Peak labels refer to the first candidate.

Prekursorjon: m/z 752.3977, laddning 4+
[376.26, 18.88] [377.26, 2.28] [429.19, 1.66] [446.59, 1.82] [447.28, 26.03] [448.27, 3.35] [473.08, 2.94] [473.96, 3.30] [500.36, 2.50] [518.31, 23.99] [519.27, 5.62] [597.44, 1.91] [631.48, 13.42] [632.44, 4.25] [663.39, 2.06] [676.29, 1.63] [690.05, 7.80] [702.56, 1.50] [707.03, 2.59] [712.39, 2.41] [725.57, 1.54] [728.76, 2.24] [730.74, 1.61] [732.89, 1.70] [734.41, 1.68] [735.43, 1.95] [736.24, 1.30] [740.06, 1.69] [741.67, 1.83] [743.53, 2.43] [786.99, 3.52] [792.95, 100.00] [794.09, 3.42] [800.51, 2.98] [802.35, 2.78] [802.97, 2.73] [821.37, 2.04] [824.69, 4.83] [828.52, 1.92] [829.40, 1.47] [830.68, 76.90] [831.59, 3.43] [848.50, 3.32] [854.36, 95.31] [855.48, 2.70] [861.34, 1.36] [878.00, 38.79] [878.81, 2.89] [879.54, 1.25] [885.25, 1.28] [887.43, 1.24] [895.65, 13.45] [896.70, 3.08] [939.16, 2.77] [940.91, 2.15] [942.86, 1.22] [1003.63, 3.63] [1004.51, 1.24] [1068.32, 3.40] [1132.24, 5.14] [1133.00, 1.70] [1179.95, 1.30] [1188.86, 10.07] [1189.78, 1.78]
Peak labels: 376.26 y1, 447.28 y2, 448.27 y2 13C, 500.36 y3-18, 518.31 y3, 519.27 y3 13C, 631.48 y4, 690.05 b8^2, 802.35 b10^2, 854.36 y6-18 or b18^3, 895.65 b11^2, 939.16 b12^2, 1003.63 b13^2, 1132.24 b15^2, 1188.86 b16^2
First choice: [TMT6plex]-FK[TMT6plex]DDANNDPQWSEEQLIAAK[TMT6plex]
Conf.: very strong
Not ruled out: none close
Modified residues: a TMT 6/10/11-plex tag on the N-terminus, a TMT 6/10/11-plex tag on K2 and a TMT 6/10/11-plex tag on K20
Error: -2.9 ppm
Explained intensity: 42%
Backbone bonds with an ion: 10 of 19
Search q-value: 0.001
Specificity: one end was not made by the enzyme
Residues whose order the peaks leave open: F1-D8, P9-Q10, E14-Q15

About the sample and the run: The sample derives from Rattus norvegicus. Experimental condition: strain: Han Wistar (RjHan:WI); time: 12 weeks on diet; diet: CDAA and CSAA animals mixed in one TMT plex. Cleaved with trypsin. Acquisition details: instrument Orbitrap Fusion Lumos, fragmentation CID. Fragments were measured at unit resolution, so match them within 0.5 m/z.